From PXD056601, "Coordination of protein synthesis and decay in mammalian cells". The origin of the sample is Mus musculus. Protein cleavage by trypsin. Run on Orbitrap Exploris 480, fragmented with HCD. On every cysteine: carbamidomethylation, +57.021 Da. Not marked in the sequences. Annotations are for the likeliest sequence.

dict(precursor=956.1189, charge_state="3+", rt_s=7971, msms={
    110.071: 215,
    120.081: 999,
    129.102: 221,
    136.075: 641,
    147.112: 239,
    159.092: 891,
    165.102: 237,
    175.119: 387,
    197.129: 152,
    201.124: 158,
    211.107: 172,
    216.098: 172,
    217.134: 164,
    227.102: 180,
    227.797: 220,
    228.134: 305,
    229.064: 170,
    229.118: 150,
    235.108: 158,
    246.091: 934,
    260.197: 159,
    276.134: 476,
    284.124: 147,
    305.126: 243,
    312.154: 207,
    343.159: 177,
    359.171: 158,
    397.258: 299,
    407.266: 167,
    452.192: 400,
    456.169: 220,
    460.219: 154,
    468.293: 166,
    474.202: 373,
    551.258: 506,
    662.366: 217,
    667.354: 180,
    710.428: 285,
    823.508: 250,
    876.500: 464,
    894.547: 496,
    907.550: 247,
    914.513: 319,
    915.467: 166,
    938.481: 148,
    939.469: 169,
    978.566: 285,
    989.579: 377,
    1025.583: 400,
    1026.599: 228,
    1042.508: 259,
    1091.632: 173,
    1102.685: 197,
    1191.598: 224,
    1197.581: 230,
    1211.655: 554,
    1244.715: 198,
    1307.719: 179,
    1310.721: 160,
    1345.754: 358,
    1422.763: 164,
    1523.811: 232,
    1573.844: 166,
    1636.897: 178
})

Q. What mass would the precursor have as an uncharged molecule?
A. 2865.335 Da, calculated as (m/z − 1.00728) × 3.

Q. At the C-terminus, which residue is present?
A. Lysine, i.e. K.

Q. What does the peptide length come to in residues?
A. The peptide has 24 residues.

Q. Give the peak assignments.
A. 147.112 y1; 260.197 y2; 397.258 y3; 468.293 y4; 710.428 y6; 823.508 y7; 894.547 y8; 1025.583 y9; 1211.655 y10; 1310.721 y11; 246.091 b2; 359.171 b3; 474.202 b4; 129.102 y1-18; 1422.763 y12-17; 229.064 b2-17; 201.124 int LD-28; 216.098 int SQ; 228.134 int NL; 229.118 int LD; 235.108 int FS; 343.159 int NLD; 460.219 int PFSQ; 110.071 H immonium; 120.081 F immonium; 136.075 Y immonium; 159.092 W immonium

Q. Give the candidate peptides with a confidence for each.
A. MNLDPFSQYSDEEVWMALELAHLK
Estimated confidence: secure
Not ruled out: none found

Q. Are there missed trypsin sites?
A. No.

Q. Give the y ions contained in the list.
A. y1, y2, y3, y4, y6, y7, y8, y9, y10 and y11.

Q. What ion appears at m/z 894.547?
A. Assignment for m/z 894.547: y8, i.e. the last 8 residues (ALELAHLK), charge 1+.

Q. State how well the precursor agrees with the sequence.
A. Theoretical m/z = 956.1191, thus error = -0.2 ppm.